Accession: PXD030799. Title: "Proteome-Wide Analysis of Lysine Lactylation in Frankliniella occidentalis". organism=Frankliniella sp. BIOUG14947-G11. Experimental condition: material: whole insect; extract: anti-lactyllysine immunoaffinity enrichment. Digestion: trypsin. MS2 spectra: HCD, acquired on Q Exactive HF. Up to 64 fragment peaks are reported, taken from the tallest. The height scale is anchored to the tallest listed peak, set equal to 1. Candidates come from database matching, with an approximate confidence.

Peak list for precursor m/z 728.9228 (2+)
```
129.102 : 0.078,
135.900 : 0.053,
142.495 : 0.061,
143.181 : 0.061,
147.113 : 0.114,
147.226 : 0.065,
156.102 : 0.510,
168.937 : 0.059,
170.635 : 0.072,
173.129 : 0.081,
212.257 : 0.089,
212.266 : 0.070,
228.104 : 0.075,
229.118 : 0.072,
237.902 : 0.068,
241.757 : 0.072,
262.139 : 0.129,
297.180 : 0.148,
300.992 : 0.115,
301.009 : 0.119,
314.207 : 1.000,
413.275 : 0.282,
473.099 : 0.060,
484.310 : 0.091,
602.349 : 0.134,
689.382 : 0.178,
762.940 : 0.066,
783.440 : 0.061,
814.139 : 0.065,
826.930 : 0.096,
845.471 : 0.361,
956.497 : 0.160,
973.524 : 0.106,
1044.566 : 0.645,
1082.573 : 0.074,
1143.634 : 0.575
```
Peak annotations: y1 +K = 147.11, y2 +D = 262.14, y6 = 602.35, y7 +S = 689.38, y9 +GV = 845.47, y10 +Q = 973.52, y11 +A = 1044.57, y12 +V = 1143.63, b2 +LK(lac) = 314.21, b3 +V = 413.28, b4 +A = 484.31, y1-H2O = 129.10, y10-NH3 = 956.50, b2-NH3 = 297.18
Sequence: LK(lac)VAQGVSGAIVDK
Match probability: 90%
Elemental formula: C64H113N17O21
Monoisotopic mass: 1455.8297 Da
Precursor mass error: +0.9 ppm
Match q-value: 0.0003
Precursor neutral mass: 1455.831 Da